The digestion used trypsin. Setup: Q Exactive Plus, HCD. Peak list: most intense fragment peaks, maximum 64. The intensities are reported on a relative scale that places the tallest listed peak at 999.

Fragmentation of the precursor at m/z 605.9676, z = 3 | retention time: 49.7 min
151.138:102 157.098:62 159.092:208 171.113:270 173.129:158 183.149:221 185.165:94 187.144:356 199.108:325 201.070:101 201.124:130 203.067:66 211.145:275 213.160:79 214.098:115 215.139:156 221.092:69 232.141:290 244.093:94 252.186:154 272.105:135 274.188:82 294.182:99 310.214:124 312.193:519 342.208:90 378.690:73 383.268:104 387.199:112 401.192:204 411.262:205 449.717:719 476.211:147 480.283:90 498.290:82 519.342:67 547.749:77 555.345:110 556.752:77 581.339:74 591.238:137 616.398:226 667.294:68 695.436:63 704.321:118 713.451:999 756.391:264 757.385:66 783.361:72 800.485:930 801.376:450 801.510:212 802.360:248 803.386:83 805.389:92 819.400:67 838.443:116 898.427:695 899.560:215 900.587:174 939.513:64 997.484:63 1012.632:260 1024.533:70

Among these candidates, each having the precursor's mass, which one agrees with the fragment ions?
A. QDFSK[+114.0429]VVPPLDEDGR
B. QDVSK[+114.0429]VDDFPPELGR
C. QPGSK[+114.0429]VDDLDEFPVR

A, that is, QDFSK[+114.0429]VVPPLDEDGR.

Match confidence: almost certain, 99%
Matched peaks:
y2	232.141
b2	244.093
int. VPP	294.182
y7++	401.192
y8++	449.717
y4	476.211
y5	591.238
int. PPLDED	667.294
y6	704.321
y7-H2O	783.361
y7	801.376
b6	819.400
y8	898.427